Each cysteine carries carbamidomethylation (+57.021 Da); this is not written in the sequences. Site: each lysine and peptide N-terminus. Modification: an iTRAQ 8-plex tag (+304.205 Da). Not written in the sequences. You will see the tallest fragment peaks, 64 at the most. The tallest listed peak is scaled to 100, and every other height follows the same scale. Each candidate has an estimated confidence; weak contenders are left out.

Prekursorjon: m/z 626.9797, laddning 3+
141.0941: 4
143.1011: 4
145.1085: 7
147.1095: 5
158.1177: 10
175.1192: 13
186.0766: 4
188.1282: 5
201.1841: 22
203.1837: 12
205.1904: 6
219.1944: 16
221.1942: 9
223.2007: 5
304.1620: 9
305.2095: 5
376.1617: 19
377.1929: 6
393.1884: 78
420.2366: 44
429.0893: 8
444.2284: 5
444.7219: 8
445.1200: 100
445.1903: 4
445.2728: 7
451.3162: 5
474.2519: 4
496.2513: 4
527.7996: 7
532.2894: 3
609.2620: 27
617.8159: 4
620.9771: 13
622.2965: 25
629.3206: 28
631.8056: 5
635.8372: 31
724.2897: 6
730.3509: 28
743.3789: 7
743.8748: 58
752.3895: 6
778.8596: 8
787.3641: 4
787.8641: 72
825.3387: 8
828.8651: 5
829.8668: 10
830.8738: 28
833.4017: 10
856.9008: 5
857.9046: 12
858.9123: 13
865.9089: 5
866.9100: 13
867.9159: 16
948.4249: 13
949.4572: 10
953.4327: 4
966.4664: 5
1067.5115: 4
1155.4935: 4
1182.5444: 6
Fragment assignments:
y1: 175.1192
y2: 393.1884
y4: 609.2620
y5: 724.2897
y6: 825.3387
y7²⁺: 629.3206
y9²⁺: 730.3509
b1: 420.2366
b3: 622.2965
b4²⁺: 527.7996
b6²⁺: 635.8372
b8²⁺: 743.8748
y2-NH3: 376.1617
p-H2O³⁺: 620.9771
cleaved tag: 305.2095
Candidate: DSDKTDTDW[+31.9898]R [strong]
Elemental formula: C64[13C]14H123N21[15N]2O30 | Theoretical neutral mass: 1877.9217 Da | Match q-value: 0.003 | Neutral mass: 1877.917 Da | Order not fixed by the main ion series: S2-D3, T7-D8

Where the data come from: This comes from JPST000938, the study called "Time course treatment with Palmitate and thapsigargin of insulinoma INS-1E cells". Biological source: Rattus rattus. Conditions of this sample: material: INS-1E insulinoma cells; strain: INS-1E. Protease: trypsin. The instrument was LTQ Orbitrap Velos, and the fragmentation method was HCD.